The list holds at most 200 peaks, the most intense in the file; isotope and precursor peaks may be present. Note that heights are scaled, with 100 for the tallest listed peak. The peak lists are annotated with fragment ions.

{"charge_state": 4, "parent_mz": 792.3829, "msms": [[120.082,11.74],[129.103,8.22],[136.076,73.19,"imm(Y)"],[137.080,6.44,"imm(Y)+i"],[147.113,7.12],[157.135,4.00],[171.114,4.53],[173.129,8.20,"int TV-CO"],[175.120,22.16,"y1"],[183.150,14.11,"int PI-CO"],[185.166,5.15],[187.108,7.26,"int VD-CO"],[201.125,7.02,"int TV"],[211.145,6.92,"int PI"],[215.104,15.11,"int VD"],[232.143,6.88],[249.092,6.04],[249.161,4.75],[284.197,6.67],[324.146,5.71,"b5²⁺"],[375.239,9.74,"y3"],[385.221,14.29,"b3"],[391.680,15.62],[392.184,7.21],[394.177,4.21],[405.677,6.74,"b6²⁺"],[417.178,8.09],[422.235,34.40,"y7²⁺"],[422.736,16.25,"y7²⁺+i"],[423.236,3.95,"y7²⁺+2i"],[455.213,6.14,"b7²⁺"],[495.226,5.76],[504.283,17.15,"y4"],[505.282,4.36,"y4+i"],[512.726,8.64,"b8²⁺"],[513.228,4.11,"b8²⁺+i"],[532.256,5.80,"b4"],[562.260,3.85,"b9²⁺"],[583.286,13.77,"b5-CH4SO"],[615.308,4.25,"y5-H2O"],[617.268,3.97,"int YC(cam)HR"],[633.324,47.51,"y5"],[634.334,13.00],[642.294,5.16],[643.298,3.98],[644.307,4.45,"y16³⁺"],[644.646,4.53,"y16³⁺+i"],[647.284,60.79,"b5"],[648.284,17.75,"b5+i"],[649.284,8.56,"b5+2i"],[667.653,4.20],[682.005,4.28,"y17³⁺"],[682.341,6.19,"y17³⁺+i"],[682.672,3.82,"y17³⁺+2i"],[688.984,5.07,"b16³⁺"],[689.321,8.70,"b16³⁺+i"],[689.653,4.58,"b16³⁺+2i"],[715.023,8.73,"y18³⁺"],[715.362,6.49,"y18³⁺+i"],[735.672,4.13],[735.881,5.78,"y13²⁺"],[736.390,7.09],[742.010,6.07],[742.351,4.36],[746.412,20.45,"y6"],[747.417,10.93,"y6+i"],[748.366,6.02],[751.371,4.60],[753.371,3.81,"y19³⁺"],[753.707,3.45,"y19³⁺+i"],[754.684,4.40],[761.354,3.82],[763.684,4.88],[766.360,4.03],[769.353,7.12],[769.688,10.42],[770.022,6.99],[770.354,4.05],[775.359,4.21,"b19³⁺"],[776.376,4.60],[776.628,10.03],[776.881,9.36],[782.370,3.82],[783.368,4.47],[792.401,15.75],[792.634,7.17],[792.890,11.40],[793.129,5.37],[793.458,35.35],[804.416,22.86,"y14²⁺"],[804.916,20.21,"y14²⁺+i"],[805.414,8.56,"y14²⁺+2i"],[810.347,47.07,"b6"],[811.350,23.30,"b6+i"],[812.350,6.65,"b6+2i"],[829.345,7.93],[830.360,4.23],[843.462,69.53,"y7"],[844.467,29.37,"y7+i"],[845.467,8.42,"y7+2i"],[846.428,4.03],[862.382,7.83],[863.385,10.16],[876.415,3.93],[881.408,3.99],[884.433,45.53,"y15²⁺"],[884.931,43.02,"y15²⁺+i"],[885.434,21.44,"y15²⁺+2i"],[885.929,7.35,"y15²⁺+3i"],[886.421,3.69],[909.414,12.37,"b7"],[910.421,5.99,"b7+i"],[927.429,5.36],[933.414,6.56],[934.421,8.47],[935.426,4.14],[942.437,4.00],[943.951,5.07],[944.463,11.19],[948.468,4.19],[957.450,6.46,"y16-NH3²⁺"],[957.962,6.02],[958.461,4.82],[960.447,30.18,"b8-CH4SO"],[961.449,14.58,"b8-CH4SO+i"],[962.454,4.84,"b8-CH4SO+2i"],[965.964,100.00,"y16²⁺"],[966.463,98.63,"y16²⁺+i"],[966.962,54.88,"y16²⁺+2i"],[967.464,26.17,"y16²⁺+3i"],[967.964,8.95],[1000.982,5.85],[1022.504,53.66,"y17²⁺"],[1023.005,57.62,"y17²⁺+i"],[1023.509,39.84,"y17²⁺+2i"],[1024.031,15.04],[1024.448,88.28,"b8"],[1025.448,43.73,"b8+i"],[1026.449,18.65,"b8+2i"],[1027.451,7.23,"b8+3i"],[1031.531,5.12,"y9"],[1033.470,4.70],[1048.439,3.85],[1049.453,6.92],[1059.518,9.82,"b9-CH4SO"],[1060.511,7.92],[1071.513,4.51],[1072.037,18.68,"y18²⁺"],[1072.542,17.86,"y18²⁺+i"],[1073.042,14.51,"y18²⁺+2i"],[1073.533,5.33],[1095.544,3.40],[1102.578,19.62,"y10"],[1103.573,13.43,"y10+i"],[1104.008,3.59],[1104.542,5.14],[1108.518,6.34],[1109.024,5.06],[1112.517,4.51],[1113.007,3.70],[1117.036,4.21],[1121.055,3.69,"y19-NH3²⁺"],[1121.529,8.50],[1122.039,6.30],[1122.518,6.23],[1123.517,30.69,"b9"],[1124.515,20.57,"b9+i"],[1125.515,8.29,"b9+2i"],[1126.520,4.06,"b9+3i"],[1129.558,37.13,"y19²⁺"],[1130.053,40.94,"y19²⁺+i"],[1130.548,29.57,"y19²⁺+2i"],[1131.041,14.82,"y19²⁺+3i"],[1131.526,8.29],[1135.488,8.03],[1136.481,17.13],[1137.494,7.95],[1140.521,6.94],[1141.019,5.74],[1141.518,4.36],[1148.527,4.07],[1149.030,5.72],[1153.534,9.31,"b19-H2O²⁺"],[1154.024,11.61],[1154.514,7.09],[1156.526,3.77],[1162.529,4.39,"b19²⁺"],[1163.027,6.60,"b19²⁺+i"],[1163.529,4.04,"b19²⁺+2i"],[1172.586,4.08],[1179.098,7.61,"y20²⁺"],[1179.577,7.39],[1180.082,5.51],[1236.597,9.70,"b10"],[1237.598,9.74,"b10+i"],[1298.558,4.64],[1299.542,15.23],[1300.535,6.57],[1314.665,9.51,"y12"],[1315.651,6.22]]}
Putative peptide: RLDM(ox)DYVDVLYC(cam)HRPDASTPIEETVR [99%]
Mods: oxidation on M4 and carbamidomethylation on C12 | Elemental formula: C135H212N38O46S2 | Mass error: +5.2 ppm | Share of listed intensity explained: 74% | Backbone bonds with an ion: 20 of 25 | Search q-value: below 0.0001 | Source protein: Probable voltage-gated potassium channel subunit beta (KAB1, O23016) | Species: Arabidopsis thaliana | Measured neutral mass: 3165.502 Da

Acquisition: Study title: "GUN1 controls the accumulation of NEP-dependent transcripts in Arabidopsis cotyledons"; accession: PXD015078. Species sampled: Arabidopsis thaliana. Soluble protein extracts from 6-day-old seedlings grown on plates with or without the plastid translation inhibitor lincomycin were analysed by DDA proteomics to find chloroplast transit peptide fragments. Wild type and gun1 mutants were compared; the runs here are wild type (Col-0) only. The sample: strain: Col-0; genotype: wild type; material: seedlings (cotyledons); treatment: lincomycin; time: 6 days after sowing; extract: soluble protein fraction. Protease for the digest: trypsin. The peptides were measured on Q Exactive.